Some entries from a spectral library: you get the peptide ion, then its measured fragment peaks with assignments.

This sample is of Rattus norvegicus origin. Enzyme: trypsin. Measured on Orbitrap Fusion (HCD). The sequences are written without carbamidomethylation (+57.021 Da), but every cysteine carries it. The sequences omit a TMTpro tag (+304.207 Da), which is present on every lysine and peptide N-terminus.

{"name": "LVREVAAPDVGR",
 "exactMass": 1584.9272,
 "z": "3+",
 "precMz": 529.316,
 "mz": [158.092, 172.108, 175.119, 213.087, 215.114, 232.141, 233.181, 305.214, 312.155, 314.182, 323.225, 331.209, 393.246, 418.299, 446.236, 451.320, 486.811, 516.345, 517.367, 522.331, 526.262, 543.289, 614.326, 628.370, 656.441, 685.363, 706.395, 706.898, 714.409, 714.910, 784.432, 785.483, 858.536, 886.531, 913.475, 1026.625, 1081.585, 1097.607, 1098.611, 1126.607],
 "intensity": [2073, 514, 4351, 1402, 1316, 476, 726, 505, 455, 633, 670, 10000, 376, 1303, 395, 403, 478, 405, 730, 688, 382, 945, 541, 1375, 613, 1139, 379, 445, 707, 2554, 639, 1013, 474, 651, 581, 668, 437, 670, 3246, 449],
 "label": ["y1-NH3", "", "y1", "internal-PD", "y2-NH3", "y2", "", "tag ion", "internal-PDV", "y3-NH3", "", "y3", "b4-NH3^2", "b1", "y4", "", "b6^2", "", "b2", "b7^2", "y5-NH3", "y5", "y6", "b9^2", "b3-NH3", "y7", "", "", "", "", "y8", "b4-NH3", "", "", "y9", "b7-NH3", "", "", "", ""]}
How sure: firm, 99%

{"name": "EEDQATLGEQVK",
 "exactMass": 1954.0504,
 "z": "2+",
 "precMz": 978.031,
 "mz": [175.119, 230.170, 232.177, 233.180, 305.214, 388.287, 406.262, 434.257, 440.283, 451.320, 468.278, 535.305, 550.388, 563.300, 628.308, 660.436, 661.419, 678.327, 678.447, 695.353, 726.779, 778.391, 806.385, 807.489, 849.426, 864.511, 877.422, 934.438, 950.474, 960.460, 1073.542, 1078.644, 1091.554, 1148.574, 1149.678, 1277.619, 1405.672, 1794.917, 1799.937, 1800.932],
 "intensity": [484, 2500, 715, 1500, 2882, 884, 1292, 4168, 790, 10000, 994, 685, 2919, 2211, 588, 576, 1313, 8134, 2070, 844, 682, 917, 4340, 693, 466, 3505, 3383, 744, 652, 2712, 1555, 1093, 1228, 760, 618, 1048, 1254, 934, 712, 934],
 "label": ["", "", "", "", "tag ion", "", "a1", "b1", "", "y1", "", "a2", "y2", "b2", "", "y3-H2O", "y3-NH3", "b3", "y3", "", "", "a4", "b4", "y4", "a5", "y5", "b5", "", "", "b6-H2O", "b7-H2O", "y7", "b7", "b8", "y8", "b9", "b10", "", "", ""]}
How sure: firm, 99%

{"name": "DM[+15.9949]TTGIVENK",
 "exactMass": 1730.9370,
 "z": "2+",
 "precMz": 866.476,
 "mz": [175.119, 212.883, 212.890, 212.913, 212.917, 212.922, 230.170, 232.177, 233.180, 305.214, 322.241, 323.225, 348.256, 388.287, 392.246, 420.241, 451.320, 503.278, 565.363, 566.293, 604.326, 676.396, 694.406, 744.383, 762.396, 793.474, 834.477, 847.485, 875.479, 939.476, 963.579, 974.549, 1064.628, 1103.589, 1217.629, 1248.710, 1506.807, 1507.810, 1511.819, 1512.827],
 "intensity": [1007, 2971, 2988, 1087, 1365, 1280, 3804, 1178, 2025, 3885, 968, 1133, 1995, 2315, 3266, 10000, 4852, 1665, 5177, 1224, 1883, 1071, 5077, 962, 4160, 3969, 4459, 2246, 6364, 1028, 2742, 2876, 2474, 2349, 1084, 1269, 1203, 2780, 1800, 2976],
 "label": ["", "", "", "", "", "", "", "", "", "tag ion", "", "", "", "", "a1", "b1", "y1", "b2-CH4SO", "y2", "", "b3-CH4SO", "y3-H2O", "y3", "", "b5-CH4SO", "y4", "precursor-CH4SO^2", "", "b6-CH4SO", "b6", "y6", "b7-CH4SO", "y7", "b8-CH4SO", "b9-CH4SO", "y9-CH4SO", "", "", "", ""]}
How sure: firm, 99%